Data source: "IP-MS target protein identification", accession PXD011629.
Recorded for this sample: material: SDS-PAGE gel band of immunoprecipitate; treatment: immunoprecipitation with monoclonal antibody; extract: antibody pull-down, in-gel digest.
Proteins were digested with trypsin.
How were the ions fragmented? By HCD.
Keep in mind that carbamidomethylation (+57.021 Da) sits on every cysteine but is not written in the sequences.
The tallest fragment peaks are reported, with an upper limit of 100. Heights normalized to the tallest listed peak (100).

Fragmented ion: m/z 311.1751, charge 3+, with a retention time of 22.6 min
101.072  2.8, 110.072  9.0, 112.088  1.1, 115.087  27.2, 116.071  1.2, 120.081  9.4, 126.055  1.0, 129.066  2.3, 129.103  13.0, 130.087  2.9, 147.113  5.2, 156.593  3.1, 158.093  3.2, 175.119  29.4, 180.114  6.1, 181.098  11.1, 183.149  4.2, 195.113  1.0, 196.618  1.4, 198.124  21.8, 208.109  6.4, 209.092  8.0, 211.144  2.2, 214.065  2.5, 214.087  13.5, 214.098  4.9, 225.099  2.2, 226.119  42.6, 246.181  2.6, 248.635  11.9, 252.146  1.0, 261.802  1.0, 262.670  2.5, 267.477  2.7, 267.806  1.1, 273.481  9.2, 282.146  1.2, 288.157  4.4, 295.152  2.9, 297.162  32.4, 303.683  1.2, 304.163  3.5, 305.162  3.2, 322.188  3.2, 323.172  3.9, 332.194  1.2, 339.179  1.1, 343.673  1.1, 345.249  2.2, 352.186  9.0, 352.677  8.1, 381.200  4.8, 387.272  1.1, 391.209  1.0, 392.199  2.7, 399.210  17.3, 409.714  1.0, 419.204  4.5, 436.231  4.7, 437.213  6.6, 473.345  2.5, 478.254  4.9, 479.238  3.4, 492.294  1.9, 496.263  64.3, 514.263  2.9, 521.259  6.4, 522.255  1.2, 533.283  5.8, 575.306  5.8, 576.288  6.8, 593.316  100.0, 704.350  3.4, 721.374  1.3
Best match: LPQPPSHR (0.99)
PTMs: none | Chemical formula: C41H66N14O11 | Monoisotopic mass: 930.5035 Da | Precursor error: -0.1 ppm | Matched intensity: 70% | Bond coverage: 7 of 7 | Protein: Cytoplasmic dynein 1 heavy chain 1 (DYNC1H1, Q14204) | Location: 3133-3140 | Taxon: Homo sapiens | Observed mass: 930.503 Da
Labelled peaks: 175.119 -> y1 | 156.593 -> y2++ | 399.210 -> y3 | 496.263 -> y4 | 248.635 -> y4++ | 593.316 -> y5 | 297.162 -> y5++ | 721.374 -> y6 | 409.714 -> y7++ | 273.481 -> y7+++ | 211.144 -> b2 | 158.093 -> y1-NH3 | 295.152 -> y2-NH3 | 381.200 -> y3-H2O | 478.254 -> y4-H2O | 479.238 -> y4-NH3 | 575.306 -> y5-H2O | 576.288 -> y5-NH3 | 288.157 -> y5-H2O++ | 704.350 -> y6-NH3 | 352.186 -> y6-H2O++ | 352.677 -> y6-NH3++ | 183.149 -> a2 | 195.113 -> int. PP | 198.124 -> int. PQ-CO | 225.099 -> int. SH | 226.119 -> int. PQ | 282.146 -> int. PPS | 323.172 -> int. PQP | 419.204 -> int. PPSH | 101.072 -> Q immonium | 110.072 -> H immonium | 112.088 -> R-NH3 immonium